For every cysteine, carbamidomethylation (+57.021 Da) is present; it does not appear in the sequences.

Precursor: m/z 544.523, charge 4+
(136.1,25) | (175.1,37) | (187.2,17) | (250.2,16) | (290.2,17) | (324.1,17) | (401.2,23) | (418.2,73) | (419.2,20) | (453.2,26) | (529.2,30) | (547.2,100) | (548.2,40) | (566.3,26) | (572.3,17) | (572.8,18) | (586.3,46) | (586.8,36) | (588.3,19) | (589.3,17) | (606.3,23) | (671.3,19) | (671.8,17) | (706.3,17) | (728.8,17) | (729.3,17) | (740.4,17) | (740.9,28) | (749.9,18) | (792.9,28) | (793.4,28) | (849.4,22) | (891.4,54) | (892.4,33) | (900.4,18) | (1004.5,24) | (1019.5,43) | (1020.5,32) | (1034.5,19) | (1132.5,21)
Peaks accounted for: 136.1 is Y immonium; 175.1 is y1; 290.2 is y2; 324.1 is b3-H2O; 401.2 is y3-NH3; 418.2 is y3; 419.2 is y3 isotope; 529.2 is y4-H2O; 547.2 is y4; 548.2 is y4 isotope; 586.3 is b10^2+; 588.3 is b5-H2O; 606.3 is b5; 671.3 is b12^2+; 706.3 is b13-NH3^2+ or b13-H2O^2+; 728.8 is y13^2+; 891.4 is y8; 892.4 is y8 isotope; 1004.5 is y9; 1034.5 is b9
Peptide: KVNYTIEDAHIGSSLEQDR, 99%
Mods: none; Elemental formula: C92H147N27O34; Share of listed intensity explained: 58%; Backbone bonds with an ion: 10 of 18; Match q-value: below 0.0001; Source protein: DNA-directed RNA polymerase subunit alpha (rpoA, Q110D1); Precursor neutral mass: 2174.063 Da

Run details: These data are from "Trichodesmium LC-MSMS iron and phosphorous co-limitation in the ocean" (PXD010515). The analysed material came from Trichodesmium erythraeum IMS101. Conditions of this sample: strain: IMS101. The protein sample was treated with trypsin for digestion. Instrument: Orbitrap Fusion. Fragments were measured at unit resolution, so match them within 0.5 m/z.